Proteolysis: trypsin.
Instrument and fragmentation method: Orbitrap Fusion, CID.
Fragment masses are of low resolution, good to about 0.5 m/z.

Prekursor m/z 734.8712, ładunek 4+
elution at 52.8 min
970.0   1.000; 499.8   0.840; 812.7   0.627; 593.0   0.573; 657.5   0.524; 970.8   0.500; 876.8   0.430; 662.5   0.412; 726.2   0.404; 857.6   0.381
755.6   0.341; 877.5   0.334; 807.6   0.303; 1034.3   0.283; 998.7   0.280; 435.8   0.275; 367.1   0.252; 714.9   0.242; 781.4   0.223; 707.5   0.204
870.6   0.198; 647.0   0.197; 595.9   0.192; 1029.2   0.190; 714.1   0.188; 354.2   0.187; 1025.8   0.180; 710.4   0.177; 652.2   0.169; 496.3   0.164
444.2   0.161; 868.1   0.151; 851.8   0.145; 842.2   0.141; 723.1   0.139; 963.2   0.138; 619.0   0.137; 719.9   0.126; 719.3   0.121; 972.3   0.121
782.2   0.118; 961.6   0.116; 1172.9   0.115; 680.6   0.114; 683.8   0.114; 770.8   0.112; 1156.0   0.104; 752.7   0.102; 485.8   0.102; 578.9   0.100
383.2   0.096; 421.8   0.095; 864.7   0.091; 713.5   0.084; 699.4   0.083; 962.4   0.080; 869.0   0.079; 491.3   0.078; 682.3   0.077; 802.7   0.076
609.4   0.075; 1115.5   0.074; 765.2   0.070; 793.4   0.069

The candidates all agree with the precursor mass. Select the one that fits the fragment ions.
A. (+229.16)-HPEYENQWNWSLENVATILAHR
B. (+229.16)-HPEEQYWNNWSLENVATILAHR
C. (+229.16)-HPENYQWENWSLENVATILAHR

The answer is (+229.16)-HPENYQWENWSLENVATILAHR, option C. Per candidate, the matched b and y ions number 21 for A, 21 for B and 29 for C.

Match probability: 0.99
What each peak is: b4^2+ = 354.2; b1 = 367.1; y3 = 383.2; b5^2+ = 435.8; y4 = 496.3; b6^2+ = 499.8; b7^2+ = 593.0; y5 = 609.4; y11^2+ = 619.0; b8^2+ = 657.5; y12^2+ = 662.5; b4 = 707.5; y6 = 710.4; y13^2+ = 755.6; y7 = 781.4; y7 isotope = 782.2; b10^2+ = 807.6; y14^2+ = 812.7; y21^3+ = 857.6; b5 = 870.6; y15^2+ = 876.8; y16^2+ = 970.0; b13^2+ = 972.3; b6 = 998.7; b14^2+ = 1029.2; y17^2+ = 1034.3; y18^2+ = 1115.5; y19^2+ = 1172.9